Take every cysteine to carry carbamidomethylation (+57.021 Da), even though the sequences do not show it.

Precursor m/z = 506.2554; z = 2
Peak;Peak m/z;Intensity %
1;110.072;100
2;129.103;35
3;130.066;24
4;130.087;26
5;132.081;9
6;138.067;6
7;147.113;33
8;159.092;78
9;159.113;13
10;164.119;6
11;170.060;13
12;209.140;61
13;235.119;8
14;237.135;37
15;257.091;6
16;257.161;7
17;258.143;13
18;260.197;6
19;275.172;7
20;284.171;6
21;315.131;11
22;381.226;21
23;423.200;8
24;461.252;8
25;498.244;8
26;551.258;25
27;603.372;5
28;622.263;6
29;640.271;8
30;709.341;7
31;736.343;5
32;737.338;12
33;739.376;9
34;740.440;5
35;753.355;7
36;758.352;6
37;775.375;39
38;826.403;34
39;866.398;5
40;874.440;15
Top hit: HVGEQWQK
Estimated confidence: very strong, 99%
Molecular formula: C45H66N14O13 | Monoisotopic mass: 1010.4934 Da | Intensity explained: 71% | Bonds covered: 6 of 7 | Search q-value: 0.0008 | From protein: Fibronectin (FN1, P02751) | Protein's organism: Homo sapiens | Residues the ladder does not order: G3-E4
Interpreted peaks: 110.072 imm H; 129.103 y1-H2O; 130.087 y1-NH3; 147.113 y1; 159.092 imm W; 209.140 a2; 237.135 b2; 257.161 y2-H2O; 258.143 y2-NH3; 275.172 y2; 315.131 internal-GEQ; 423.200 b4; 461.252 y3; 551.258 b5; 709.341 a6; 737.338 b6; 758.352 y6-NH3; 775.375 y6; 874.440 y7

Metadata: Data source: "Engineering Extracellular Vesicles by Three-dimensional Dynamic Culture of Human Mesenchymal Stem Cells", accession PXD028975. organism=Homo sapiens. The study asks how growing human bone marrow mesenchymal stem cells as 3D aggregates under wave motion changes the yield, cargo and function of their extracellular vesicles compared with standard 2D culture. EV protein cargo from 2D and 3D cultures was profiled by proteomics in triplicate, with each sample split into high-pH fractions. Conditions of this sample: strain: primary bone marrow mesenchymal stem cells; material: extracellular vesicles from conditioned medium; treatment: 3D dynamic aggregate culture; medium: alpha-MEM with 10% EV-depleted fetal bovine serum; extract: PEG precipitation, S-trap digest, high pH reversed-phase fractionation. Enzyme: trypsin. Measured on Q Exactive HF.